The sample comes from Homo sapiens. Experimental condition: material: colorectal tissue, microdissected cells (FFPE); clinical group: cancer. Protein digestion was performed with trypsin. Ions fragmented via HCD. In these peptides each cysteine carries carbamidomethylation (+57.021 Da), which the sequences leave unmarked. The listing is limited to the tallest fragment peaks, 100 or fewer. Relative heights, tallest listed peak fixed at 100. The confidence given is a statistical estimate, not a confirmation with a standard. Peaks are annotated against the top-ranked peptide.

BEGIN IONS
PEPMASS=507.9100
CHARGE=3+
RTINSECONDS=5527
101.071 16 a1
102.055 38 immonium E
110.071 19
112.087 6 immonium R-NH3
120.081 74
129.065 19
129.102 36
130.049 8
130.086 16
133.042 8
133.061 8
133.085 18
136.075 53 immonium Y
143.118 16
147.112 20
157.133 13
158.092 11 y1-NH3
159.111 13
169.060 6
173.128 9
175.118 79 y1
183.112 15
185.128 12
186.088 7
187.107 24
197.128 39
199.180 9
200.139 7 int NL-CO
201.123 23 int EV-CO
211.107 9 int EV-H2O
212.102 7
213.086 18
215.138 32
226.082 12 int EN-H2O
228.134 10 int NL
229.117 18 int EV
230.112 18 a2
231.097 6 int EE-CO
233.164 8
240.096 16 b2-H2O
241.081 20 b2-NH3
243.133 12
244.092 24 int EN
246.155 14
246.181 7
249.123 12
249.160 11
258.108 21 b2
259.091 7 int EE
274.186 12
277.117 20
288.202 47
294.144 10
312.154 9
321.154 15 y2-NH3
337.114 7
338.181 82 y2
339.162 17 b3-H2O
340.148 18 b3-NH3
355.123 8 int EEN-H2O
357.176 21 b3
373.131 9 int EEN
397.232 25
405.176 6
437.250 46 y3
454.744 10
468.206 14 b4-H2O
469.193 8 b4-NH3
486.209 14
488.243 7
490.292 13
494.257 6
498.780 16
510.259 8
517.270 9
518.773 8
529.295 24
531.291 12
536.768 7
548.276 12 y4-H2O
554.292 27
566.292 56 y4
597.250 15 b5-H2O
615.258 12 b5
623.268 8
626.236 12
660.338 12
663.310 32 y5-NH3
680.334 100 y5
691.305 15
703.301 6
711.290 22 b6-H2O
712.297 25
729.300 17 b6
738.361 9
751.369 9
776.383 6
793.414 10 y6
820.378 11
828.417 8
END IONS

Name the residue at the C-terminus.
R, arginine.

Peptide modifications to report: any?
Modifications to report: none.

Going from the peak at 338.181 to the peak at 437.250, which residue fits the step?
Gap 99.069: valine (V), residue mass 99.068.

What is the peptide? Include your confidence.
QEVEENLNEVYR
Certainty: 99%

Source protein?
Integrin beta-4 (ITGB4, P16144), residues 845 to 856.

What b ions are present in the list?
b2, b3, b5 and b6.

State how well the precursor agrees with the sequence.
We calculate m/z 507.9108, so the error is -1.7 ppm.

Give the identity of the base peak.
The ion y5 accounts for m/z 680.334: the last 5 residues (NEVYR), charge 1+.